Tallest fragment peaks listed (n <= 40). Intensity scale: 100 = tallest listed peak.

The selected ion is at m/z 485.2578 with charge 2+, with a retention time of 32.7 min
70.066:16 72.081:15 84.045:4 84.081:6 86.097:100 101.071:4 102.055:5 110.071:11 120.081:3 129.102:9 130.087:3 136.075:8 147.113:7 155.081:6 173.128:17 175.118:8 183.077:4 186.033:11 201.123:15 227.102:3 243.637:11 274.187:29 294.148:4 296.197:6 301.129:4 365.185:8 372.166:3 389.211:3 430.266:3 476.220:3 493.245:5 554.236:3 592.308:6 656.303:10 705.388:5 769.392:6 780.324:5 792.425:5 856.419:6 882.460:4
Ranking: {"LSLYQAM[Oxidation]K": "99%"}
Calculated monoisotopic mass: 968.5001 Da; Error: +1.0 ppm; Species: Bos taurus; Observed mass: 968.501 Da; Residues the ladder does not order: none
Fragment annotation:
* 84.045 = Q-17 immonium
* 84.081 = K-17 immonium
* 86.097 = L/I immonium
* 101.071 = Q immonium
* 129.102 = y1-18
* 130.087 = y1-17
* 136.075 = Y immonium
* 147.113 = y1
* 173.128 = a2
* 201.123 = b2
* 294.148 = y2
* 296.197 = b3-18
* 365.185 = y3
* 476.220 = y4-17
* 493.245 = y4
* 592.308 = y5-64
* 656.303 = y5
* 705.388 = y6-64
* 769.392 = y6
* 792.425 = y7-64
* 856.419 = y7

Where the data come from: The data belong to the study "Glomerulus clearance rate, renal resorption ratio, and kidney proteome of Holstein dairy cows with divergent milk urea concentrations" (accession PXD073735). Source species: Bos taurus. Sample details: strain: German Holstein; material: kidney cortex and medulla; medium: total mixed ration, 15% crude protein. Enzyme: trypsin. Acquired on Q Exactive HF.